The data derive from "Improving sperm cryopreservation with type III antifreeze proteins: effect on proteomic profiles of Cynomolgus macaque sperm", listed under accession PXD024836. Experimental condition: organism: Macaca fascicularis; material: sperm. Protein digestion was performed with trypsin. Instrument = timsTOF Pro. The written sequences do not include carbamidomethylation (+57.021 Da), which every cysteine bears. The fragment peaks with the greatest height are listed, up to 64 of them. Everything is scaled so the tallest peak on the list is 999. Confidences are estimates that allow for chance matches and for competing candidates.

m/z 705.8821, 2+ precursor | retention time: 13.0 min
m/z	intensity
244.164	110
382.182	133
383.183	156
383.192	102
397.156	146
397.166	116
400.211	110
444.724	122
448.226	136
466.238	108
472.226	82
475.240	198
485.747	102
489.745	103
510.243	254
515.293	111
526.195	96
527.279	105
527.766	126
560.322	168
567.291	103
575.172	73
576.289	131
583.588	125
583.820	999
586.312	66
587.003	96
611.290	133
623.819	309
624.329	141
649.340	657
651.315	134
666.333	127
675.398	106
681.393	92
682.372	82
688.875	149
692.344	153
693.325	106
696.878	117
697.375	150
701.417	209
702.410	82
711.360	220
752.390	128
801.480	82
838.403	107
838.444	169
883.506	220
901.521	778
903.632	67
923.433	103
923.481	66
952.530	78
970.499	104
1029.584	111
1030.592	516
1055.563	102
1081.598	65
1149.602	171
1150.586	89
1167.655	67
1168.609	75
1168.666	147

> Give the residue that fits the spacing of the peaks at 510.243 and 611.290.
It works out to 101.047, which fits threonine (T) (residue mass 101.048).

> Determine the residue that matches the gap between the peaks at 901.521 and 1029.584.
Here the gap is 128.063, a match for glutamine (Q) with its residue mass of 128.059.

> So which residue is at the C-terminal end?
K = lysine.

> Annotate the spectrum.
244.164: y2
382.182: b3
466.238: internal HQTV
475.240: b8-H2O++
510.243: b4
515.293: y9++
583.820: y10++
611.290: b5
623.819: b11-H2O++
624.329: b11-NH3++
649.340: y11++
692.344: b6-H2O
693.325: b6-NH3
696.878: prec-H2O++
697.375: prec-NH3++
701.417: y6
838.444: b7
883.506: y8-H2O
901.521: y8
1029.584: y9
1149.602: b10-H2O
1150.586: b10-NH3

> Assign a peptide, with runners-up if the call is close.
IMHQTVKELSPK
Estimated confidence: 0.99
Next best: none found

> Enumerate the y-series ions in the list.
y2, y6, y8, y9, y10 and y11.

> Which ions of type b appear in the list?
b3, b4, b5 and b7.

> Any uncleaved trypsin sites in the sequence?
The missed-cleavage count is 1, with no cut after K7.

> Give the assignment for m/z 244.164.
The signal at m/z 244.164 is annotated y2: the last 2 residues (PK), charge 1+.